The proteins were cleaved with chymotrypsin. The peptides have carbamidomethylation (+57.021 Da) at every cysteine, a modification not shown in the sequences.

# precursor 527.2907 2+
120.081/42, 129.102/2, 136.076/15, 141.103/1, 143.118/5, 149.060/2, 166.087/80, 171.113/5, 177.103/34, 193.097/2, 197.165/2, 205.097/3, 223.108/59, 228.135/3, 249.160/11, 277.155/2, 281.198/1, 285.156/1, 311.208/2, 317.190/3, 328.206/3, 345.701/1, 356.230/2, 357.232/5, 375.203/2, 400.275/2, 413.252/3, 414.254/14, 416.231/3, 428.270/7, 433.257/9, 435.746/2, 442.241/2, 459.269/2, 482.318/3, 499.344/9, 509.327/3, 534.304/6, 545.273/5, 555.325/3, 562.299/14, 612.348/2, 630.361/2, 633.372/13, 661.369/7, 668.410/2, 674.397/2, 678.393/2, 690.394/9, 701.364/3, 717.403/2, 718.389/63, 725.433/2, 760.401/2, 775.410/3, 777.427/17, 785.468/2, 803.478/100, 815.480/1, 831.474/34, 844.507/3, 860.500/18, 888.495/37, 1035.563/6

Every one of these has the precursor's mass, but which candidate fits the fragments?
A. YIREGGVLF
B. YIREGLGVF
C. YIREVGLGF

C, i.e. YIREVGLGF. Series b and y, matched ions: 7 for A, 6 for B and 10 for C.

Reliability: firm, 99%
Ion assignments:
  120.081 Imm-F
  136.076 Imm-Y
  143.118 int(GL-CO)
  166.087 y1
  171.113 int(GL)
  205.097 y2-H2O
  223.108 y2
  228.135 int(GLG)
  249.160 a2
  277.155 b2
  375.203 y4-H2O
  416.231 b3-NH3
  433.257 b3
  435.746 b8-H2O++
  442.241 int(REVG)
  534.304 a4
  545.273 b4-NH3
  562.299 b4
  633.372 a5
  661.369 b5
  690.394 a6
  701.364 b6-NH3
  718.389 b6
  760.401 y7-NH3
  777.427 y7
  803.478 a7
  831.474 b7
  860.500 a8
  888.495 b8